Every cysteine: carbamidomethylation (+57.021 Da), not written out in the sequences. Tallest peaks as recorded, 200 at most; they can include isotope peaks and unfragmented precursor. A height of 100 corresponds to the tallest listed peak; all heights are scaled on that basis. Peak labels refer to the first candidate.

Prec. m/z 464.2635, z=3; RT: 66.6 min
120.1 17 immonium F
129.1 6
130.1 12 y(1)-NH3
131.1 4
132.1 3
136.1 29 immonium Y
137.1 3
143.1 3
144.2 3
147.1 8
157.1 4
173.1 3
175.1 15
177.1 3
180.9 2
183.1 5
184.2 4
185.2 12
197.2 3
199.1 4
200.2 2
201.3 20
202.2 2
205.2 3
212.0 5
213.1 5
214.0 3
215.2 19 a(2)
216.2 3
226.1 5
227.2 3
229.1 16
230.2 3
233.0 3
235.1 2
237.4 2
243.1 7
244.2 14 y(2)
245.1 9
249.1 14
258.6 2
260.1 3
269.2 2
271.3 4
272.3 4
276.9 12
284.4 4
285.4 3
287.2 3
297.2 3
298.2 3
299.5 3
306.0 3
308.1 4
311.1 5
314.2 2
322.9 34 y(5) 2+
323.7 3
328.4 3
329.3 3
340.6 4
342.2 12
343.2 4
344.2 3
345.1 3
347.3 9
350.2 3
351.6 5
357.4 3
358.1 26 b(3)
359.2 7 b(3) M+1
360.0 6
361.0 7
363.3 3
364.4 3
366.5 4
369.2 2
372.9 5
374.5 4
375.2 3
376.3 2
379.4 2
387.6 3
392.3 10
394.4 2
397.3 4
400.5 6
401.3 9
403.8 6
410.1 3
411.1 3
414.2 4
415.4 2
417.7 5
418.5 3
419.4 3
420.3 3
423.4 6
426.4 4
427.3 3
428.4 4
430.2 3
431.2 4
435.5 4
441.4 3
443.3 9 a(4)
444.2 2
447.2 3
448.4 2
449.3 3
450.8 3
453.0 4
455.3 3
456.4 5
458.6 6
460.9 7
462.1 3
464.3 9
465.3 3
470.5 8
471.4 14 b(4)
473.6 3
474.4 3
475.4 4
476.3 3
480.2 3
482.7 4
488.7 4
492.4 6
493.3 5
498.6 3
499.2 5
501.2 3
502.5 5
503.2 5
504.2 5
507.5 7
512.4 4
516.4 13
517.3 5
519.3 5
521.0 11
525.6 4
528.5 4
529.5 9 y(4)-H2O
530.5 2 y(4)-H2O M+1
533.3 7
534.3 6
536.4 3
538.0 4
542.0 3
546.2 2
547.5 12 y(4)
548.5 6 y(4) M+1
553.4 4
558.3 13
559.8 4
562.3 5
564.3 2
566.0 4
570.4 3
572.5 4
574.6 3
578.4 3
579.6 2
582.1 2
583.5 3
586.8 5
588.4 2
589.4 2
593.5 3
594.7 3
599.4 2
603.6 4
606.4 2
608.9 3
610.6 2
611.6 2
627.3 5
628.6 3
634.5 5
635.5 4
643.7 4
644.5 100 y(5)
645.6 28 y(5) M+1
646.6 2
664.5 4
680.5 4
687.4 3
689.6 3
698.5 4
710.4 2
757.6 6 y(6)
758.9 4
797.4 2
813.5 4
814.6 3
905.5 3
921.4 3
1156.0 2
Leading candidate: LEDIYLPFRPK
Certainty: 0.99
Molecular formula: C67H103N15O17
Monoisotopic mass: 1389.7656 Da
Intensity explained: 30%
Cleavages seen: 6 of 10
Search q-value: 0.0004
Neutral mass: 1389.769 Da

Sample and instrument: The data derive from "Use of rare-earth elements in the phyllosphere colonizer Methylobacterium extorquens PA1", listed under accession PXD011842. The biological material was derived from Methylorubrum extorquens PA1. The sample: strain: PA1; material: bacterial cells. The enzyme used for digestion was trypsin. Acquisition: HCD on Orbitrap Fusion. Fragments were measured at unit resolution, so match them within 0.5 m/z.